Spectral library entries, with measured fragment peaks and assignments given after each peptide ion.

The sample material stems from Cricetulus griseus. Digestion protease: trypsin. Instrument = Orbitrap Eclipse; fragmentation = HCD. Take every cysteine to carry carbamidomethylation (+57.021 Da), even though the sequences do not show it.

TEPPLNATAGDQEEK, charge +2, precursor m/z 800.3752
[685.33, 100] = y13^2+ / [1272.60, 5] = y12 / [636.81, 4] = y12^2+ / [1369.66, 4] = y13 /
[231.10, 4] = b2 / [676.82, 4] = y13-17^2+ / [837.41, 3] / [203.10, 3] = a2 /
[877.39, 3] = y8 / [1062.47, 3] = y10 / [948.42, 3] = y9 / [533.26, 2] = y4 /
[676.32, 2] = y13-18^2+ / [276.16, 2] = y2 / [1094.51, 2] / [776.33, 2] = y7 /
[791.38, 1] = p-18^2+ / [308.20, 1] = internal PPL / [1223.55, 1] / [705.31, 1] = y6 /
[258.14, 1] = y2-18 / [965.47, 1]
Confidence: confident, 99%

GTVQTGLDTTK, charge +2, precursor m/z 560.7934
[735.38, 100] = y7 / [846.42, 53] = y8-17 / [634.34, 46] = y6 / [543.25, 46] /
[240.13, 43] = b3-18 / [863.44, 38] = y8 / [175.12, 27] / [423.22, 26] = y8-18^2+ /
[129.10, 25] = y1-18 / [228.13, 23] = internal VQ / [432.22, 23] = y8^2+ / [219.15, 21] /
[147.11, 20] = y1 / [464.24, 19] = y4 / [874.43, 19] / [120.08, 18] /
[136.08, 17] / [845.44, 16] = y8-18 / [159.08, 15] = b2 / [962.51, 15] = y9 /
[131.08, 13] = a2 / [349.21, 13] = y3 / [745.38, 12] / [544.23, 11] /
[828.41, 11] / [439.70, 10] / [247.14, 10] / [551.78, 10] /
[130.09, 10] = y1-17 / [275.17, 9] / [472.76, 9] = y9-18^2+ / [161.07, 8] /
[212.14, 8] / [258.14, 8] = b3 / [248.16, 8] = y2 / [141.07, 8] = b2-18 /
[717.38, 7] = y7-18 / [1021.49, 7] / [344.15, 7] / [552.28, 7] = p-17^2+
Confidence: confident, 99%

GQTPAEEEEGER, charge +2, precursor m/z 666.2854
[1045.44, 100] = y9 / [523.22, 60] = y9^2+ / [633.79, 25] / [186.09, 24] = b2 /
[564.74, 23] = y10-18^2+ / [877.35, 22] = y7 / [573.75, 21] = y10^2+ / [287.14, 20] = b3 /
[948.40, 20] = y8 / [1146.50, 20] = y10 / [984.40, 19] / [169.06, 15] = b2-17 /
[855.36, 14] / [175.12, 14] = y1 / [359.03, 13] / [748.31, 13] = y6 /
[138.06, 12] / [556.75, 12] / [490.23, 11] = y4 / [619.26, 11] = y5 /
[1112.48, 11] / [949.38, 10] / [657.29, 8] = p-18^2+ / [155.08, 7] /
[169.68, 7] / [165.20, 7] / [983.40, 6] / [186.74, 6] /
[174.44, 6] / [574.23, 6]
Confidence: confident, 99%